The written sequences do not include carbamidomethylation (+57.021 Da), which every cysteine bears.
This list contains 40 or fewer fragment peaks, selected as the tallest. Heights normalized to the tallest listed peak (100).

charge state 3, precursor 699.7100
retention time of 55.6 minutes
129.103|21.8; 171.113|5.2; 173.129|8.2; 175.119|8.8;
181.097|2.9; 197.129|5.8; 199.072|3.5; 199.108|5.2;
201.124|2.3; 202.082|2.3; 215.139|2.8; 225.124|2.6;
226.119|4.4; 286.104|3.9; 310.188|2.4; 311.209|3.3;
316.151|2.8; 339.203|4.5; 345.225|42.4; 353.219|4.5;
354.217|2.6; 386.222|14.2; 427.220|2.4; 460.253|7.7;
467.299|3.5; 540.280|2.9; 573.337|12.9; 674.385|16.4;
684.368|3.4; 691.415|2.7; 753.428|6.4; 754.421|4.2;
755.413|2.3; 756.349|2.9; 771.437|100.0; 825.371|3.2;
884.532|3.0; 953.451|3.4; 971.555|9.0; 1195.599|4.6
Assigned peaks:
ion	m/z
y1 +R	175.119
y3 +GL	345.225
y4 +D	460.253
y5 +I	573.337
y6 +T	674.385
y7 +P	771.437
y7^2	386.222
y9 +SI	971.555
y7-H2O	753.428
b2-H2O	225.124
b3-H2O	353.219
b7-H2O	691.415
b12-H2O	1195.599
a2	215.139
int. GL	171.113
int. LS-CO	173.129
int. PT-H2O	181.097
int. PT	199.108
int. LS	201.124
int. SN	202.082
int. PGA	226.119
int. PGAL	339.203
int. KPGA	354.217
int. ESIP	427.220
int. PGALSN	540.280
Match: [Acetyl]-SLKPGALSNSESIPTIDGLR
Est. probability: 90%
Other candidates: none
Monoisotopic mass: 2096.1113 Da
Intensity explained: 80%
From protein: STAM-binding protein (STAMBP, O95630)
Taxon: Homo sapiens
Precursor neutral mass: 2096.108 Da

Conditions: Sample source (organism): Homo sapiens. Proteolytic enzyme: trypsin. The experiment used HCD for fragmentation.